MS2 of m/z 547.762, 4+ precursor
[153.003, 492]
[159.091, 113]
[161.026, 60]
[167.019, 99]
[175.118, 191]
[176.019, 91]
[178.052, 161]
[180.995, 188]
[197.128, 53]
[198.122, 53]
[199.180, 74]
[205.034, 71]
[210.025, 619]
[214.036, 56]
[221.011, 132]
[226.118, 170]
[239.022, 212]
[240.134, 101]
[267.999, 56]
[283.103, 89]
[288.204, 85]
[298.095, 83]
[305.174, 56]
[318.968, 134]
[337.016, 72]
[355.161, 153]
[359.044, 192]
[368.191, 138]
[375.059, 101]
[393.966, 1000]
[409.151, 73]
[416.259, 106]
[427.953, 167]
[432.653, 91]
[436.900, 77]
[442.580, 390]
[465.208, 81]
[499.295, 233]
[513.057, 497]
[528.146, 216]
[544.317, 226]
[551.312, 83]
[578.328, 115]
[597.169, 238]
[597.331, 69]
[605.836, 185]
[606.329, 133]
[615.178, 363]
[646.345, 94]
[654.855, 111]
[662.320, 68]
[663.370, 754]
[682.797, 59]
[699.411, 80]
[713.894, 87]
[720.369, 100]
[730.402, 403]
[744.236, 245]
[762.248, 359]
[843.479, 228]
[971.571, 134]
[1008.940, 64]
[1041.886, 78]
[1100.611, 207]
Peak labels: y1 +R 175.12 | y2 +L 288.20 | y3 +Q 416.26 | y4 +Q 544.32 | y5 +W 730.40 | y6 +L 843.48 | y7 +K 971.57 | y8 +E 1100.61 | y10^2 +PQ 663.37 | y10^3 442.58 | y11^2 +T 713.89 | b2 +HC[Carbamidomethyl] 298.10 | b4 +DD 528.15 | b5 +S 615.18 | b6 +F 762.25 | y9-H2O^2 605.84 | y9-NH3^2 606.33 | y10-NH3^2 654.86 | b5-H2O 597.17 | b6-H2O 744.24 | PQ-CO internal 198.12 | PQ internal 226.12 | PQE internal 355.16 | imm W 159.09
Top candidate: HC[Carbamidomethyl]DDSFTPQEKLWQQLR, probability 99%
Elemental formula: C95H142N28O30S; Monoisotopic mass: 2187.0167 Da; Bond coverage: 13 of 16; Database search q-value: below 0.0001; Source protein: Oxygen-dependent coproporphyrinogen-III oxidase, mitochondrial (CPOX, P36551); Location: 372-388; Protein's organism: Homo sapiens; Measured neutral mass: 2187.019 Da; Residues whose order the peaks leave open: H1-C2, P8-Q9

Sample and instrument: The study covers Homo sapiens and Mus musculus. Proteolysis was carried out with trypsin. Mass spectrometer used: Q Exactive.